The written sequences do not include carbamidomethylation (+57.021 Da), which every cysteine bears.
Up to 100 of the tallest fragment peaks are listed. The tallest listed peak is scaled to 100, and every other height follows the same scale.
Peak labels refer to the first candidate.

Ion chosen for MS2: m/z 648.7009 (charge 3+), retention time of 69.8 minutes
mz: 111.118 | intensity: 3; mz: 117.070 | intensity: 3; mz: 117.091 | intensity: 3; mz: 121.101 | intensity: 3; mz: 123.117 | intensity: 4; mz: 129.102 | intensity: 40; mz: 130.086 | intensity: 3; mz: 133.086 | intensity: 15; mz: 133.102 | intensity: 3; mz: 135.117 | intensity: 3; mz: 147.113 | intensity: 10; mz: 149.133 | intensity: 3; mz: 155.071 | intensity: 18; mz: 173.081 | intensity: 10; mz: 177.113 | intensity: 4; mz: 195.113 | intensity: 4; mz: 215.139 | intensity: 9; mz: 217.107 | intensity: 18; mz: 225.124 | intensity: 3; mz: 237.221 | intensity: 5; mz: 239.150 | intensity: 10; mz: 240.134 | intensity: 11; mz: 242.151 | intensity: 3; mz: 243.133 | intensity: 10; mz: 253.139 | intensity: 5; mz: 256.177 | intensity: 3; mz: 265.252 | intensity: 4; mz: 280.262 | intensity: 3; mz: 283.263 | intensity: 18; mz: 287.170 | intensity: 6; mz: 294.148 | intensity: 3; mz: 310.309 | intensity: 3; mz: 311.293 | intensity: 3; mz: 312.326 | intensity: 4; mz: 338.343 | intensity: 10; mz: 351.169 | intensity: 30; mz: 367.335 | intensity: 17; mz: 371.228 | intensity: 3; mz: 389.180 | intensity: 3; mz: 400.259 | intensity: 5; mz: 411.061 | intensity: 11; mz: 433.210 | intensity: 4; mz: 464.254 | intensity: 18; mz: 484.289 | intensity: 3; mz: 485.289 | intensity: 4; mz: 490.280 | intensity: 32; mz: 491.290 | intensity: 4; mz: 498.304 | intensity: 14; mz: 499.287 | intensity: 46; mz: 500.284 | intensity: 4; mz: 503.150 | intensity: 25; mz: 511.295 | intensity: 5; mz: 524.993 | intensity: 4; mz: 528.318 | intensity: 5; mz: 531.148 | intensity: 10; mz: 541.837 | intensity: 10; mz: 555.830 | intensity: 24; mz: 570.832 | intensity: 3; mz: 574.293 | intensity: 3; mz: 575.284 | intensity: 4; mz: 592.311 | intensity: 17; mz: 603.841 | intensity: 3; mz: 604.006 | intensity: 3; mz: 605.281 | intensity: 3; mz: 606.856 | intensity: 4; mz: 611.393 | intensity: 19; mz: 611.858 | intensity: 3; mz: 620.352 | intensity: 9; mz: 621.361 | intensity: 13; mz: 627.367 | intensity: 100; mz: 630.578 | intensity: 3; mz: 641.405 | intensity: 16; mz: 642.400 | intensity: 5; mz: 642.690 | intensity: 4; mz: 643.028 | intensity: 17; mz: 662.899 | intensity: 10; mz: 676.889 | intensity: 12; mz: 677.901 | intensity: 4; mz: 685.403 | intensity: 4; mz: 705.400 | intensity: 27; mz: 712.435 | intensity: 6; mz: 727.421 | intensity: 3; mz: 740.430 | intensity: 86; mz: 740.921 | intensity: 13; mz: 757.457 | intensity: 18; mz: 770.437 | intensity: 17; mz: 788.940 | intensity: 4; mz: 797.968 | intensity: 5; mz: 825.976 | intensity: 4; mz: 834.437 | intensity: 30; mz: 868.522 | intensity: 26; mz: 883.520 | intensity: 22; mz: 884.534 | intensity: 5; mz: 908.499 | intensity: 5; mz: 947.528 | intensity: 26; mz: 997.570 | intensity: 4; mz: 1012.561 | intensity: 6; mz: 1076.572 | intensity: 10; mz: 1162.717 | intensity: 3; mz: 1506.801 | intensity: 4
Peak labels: 129.102 [y1-H2O+], 130.086 [y1-NH3+], 147.113 [y1+], 215.139 [int. LE-CO], 225.124 [int. LE-H2O], 239.150 [b2-NH3+], 242.151 [int. LQ], 243.133 [int. LE], 256.177 [b2+], 287.170 [y3-CH4SO+], 294.148 [y2+], 351.169 [y3+], 371.228 [int. LEK], 464.254 [y4+], 490.280 [b8-H2O++], 498.304 [b4+], 499.287 [b8++], 528.318 [y5-CH4SO+], 555.830 [b9++], 575.284 [y5-NH3+], 592.311 [y5+], 611.393 [b5+], 620.352 [b10++], 627.367 [prec-CH4SO+++], 642.690 [prec-H2O+++], 643.028 [prec-NH3+++], 676.889 [b11++], 705.400 [y6+], 712.435 [a6+], 740.430 [b6+], 740.921 [b12++], 770.437 [y7-CH4SO+], 825.976 [b14++], 834.437 [y7+], 868.522 [b7+], 883.520 [y8-CH4SO+], 947.528 [y8+], 997.570 [b8+], 1012.561 [y9-CH4SO+], 1076.572 [y9+]
First choice: VRLELEKELELQIGM[+15.9949]K
Confidence in the match: 0.99
Mods: oxidation on M15
Calculated mass: 1943.0761 Da
Bond coverage: 13 of 15
Source protein: RUN and FYVE domain-containing protein 1 (RUFY1, Q96T51)
Residues: 413-428
Protein's organism: Homo sapiens
Neutral mass: 1943.081 Da

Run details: Derived from Homo sapiens. Proteins were subjected to digestion with trypsin. Tandem mass spectra were obtained by HCD.